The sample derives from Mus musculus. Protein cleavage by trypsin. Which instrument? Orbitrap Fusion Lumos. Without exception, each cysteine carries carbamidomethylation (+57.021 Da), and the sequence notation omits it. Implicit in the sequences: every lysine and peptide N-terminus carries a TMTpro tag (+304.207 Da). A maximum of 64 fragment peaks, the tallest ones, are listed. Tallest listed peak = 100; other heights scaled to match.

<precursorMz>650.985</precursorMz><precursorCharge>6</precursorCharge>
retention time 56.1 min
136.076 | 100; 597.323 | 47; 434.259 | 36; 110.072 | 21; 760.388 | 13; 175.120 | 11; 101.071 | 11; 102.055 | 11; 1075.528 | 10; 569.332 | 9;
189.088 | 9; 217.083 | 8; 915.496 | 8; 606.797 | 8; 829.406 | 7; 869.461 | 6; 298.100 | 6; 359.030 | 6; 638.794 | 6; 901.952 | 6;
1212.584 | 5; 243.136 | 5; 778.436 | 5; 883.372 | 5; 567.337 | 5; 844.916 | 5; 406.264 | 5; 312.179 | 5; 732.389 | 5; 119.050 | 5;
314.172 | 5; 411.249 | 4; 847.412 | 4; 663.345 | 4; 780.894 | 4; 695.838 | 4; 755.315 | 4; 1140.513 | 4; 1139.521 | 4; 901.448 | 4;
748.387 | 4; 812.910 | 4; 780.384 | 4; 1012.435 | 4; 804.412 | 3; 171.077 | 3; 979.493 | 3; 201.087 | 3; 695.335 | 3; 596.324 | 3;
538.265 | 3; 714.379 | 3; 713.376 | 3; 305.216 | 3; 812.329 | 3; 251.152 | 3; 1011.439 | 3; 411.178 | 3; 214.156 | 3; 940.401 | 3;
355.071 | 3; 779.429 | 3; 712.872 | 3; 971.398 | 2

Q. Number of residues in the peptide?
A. 30 residues.

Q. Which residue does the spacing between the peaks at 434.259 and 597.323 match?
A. A residue mass of 163.063, that of tyrosine (Y), matches the observed gap of 163.064.

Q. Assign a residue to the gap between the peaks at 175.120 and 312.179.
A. Gap: 137.059 | Match: histidine (H) | Residue mass: 137.059

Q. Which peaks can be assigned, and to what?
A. Imm-Q (101.07), Imm-E (102.06), Imm-H (110.07), Imm-Y (136.08), y1 (175.12), SE-CO internal (189.09), EA internal (201.09), SE internal (217.08), LE internal (243.14), LH internal (251.15), HC internal (298.10), tag ion (305.22), y2 (312.18), LEA internal (314.17), a1 (406.26), y3 (411.25), b1 (434.26), y5 (567.34), a2 (569.33), b2 (597.32), y10-CH4SO++ (606.80), y10++ (638.79), y11++ (695.34), y11++ iso1 (695.84), y6 (714.38), a3 (732.39), y13-CH4SO++ (748.39), b3 (760.39), y7-CH4SO (778.44), y13++ (780.38), y14-CH4SO++ (812.91), b4-H2O (829.41), y14++ (844.92), b4 (847.41), y15-CH4SO++ (869.46), y15++ (901.45), y15++ iso1 (901.95), y8-CH4SO (915.50), y8 (979.49), y9-CH4SO (1075.53), y9 (1139.52), y10-CH4SO (1212.58)

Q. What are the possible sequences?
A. EYYSEADASHCIQQILEAVLHCHQM(+15.99)GVVHR
Confidence: 0.99

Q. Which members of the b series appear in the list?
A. b1, b2, b3 and b4.

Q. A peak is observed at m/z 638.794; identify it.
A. The ion y10++ accounts for m/z 638.794: the last 10 residues (HCHQMGVVHR), charge 2+.

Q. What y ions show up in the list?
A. y1, y2, y3, y5, y6, y8, y9, y10, y11, y13, y14 and y15.